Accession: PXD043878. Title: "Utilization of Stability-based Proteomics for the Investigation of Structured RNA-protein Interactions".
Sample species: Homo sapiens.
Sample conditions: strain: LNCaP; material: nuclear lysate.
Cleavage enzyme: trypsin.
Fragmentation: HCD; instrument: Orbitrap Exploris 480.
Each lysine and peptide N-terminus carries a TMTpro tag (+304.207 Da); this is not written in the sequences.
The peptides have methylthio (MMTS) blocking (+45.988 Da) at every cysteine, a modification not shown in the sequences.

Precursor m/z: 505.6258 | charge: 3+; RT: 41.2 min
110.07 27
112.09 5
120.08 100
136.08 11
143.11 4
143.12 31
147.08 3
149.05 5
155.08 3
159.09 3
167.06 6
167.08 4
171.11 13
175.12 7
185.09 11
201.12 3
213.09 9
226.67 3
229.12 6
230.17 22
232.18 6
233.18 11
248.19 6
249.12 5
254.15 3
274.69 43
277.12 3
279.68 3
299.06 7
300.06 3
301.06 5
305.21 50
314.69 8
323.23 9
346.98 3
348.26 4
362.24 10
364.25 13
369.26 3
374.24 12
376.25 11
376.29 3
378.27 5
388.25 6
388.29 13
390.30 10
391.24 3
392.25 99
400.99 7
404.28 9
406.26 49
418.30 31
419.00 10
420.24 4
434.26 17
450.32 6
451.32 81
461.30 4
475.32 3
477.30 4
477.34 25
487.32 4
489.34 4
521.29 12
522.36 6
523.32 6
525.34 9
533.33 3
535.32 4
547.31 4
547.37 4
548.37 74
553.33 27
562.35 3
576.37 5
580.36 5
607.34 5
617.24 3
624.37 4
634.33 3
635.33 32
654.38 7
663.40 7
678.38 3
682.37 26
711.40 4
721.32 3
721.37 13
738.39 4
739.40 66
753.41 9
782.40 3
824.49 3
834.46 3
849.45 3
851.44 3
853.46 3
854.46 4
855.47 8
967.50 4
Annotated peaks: 120.08: F immonium, 451.32: y1+, 548.37: y2+, 739.40: b4+, 305.21: whole tag, 406.26: b1+, 274.69: y2++, 553.33: b2+, 682.37: b3+, 525.34: a2+, 654.38: a3+, 663.40: y3+, 378.27: a1+, 535.32: b2-H2O+, 711.40: a4+, 967.50: b6+
What it could be:
1) TFEGIDPK | 0.99
Elemental formula: C57[13C]14H113N11[15N]4O20
Monoisotopic mass: 1513.8637 Da
Precursor error: -5.4 ppm
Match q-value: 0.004
Taxon: Homo sapiens